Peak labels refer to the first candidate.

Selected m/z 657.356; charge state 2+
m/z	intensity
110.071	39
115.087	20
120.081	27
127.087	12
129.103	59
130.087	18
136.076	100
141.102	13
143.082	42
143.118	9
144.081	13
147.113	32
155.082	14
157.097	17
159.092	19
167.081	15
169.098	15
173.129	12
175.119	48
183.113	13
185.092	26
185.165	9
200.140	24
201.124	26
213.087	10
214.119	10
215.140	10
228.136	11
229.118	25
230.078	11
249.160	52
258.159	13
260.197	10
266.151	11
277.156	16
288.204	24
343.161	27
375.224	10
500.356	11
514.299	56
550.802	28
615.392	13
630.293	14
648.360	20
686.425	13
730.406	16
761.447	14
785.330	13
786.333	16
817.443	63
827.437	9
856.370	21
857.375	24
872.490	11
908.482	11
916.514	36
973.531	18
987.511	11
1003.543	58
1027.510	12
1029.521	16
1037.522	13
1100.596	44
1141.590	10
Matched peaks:
ion	m/z
y7	817.443
y9	1003.543
y1	175.119
y10	1100.596
b2	143.082
y8	916.514
y10++	550.802
y2	288.204
a2	115.087
y6	730.406
y4	500.356
b3	214.119
Interpretation: AAAPSVSDDLVLR
Assignment confidence: near certain
Molecular formula: C56H96N16O20
Cleavages seen: 9 of 12
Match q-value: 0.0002
Neutral mass: 1312.697 Da
Order not fixed by the main ion series: L10-V11

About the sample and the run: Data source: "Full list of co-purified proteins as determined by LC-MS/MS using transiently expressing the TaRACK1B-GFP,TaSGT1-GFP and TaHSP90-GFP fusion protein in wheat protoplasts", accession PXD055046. Species sampled: Triticum aestivum. Sample details: material: protoplasts; genotype: transient expression of TaSGT1-GFP; treatment: bait TaSGT1-GFP; time: 16 h after transfection; extract: immunoprecipitation eluate. Cleaved with trypsin. Which fragmentation method? HCD.